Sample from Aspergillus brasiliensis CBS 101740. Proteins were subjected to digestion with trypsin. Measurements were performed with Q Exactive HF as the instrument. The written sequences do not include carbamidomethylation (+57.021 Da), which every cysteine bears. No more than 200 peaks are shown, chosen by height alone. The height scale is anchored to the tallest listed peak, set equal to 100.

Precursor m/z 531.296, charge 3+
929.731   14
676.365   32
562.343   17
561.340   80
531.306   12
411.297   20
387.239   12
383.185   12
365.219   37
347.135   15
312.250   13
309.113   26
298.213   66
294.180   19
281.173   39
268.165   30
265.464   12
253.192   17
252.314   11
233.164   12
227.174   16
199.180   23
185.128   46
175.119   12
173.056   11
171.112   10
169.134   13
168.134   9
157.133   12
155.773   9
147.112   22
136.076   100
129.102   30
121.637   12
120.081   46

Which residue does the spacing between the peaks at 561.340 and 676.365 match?
For a gap of 115.025, the match is aspartate (D), with residue mass 115.027.

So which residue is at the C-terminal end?
That is lysine (K).

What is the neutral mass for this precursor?
With 1.00728 as the proton mass, (m/z − 1.00728) × 3 = 1590.866 Da.

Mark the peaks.
147.11  y1 +K
294.18  y2 +F
365.22  y3 +A
561.34  y5 +PV
281.17  y5++
676.37  y6 +D
185.13  b2 +IA
298.21  b3 +I
411.30  b4 +I
129.10  y1-H2O
157.13  a2
171.11  internal-IG
173.06  internal-GD
199.18  internal-II-CO
227.17  internal-II
268.17  internal-PVA
120.08  imm(F)
136.08  imm(Y)
562.34  y5 isotope

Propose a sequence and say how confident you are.
IAIIIGDGYDPVAFK
ID confidence: high

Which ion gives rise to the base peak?
m/z 136.076, ion imm(Y), the immonium ion of tyrosine.

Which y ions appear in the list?
y1, y2, y3, y5 and y6.

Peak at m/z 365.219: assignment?
That's y3 at m/z 365.219, in other words the last 3 residues (AFK), charge 1+.

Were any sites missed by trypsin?
No missed sites.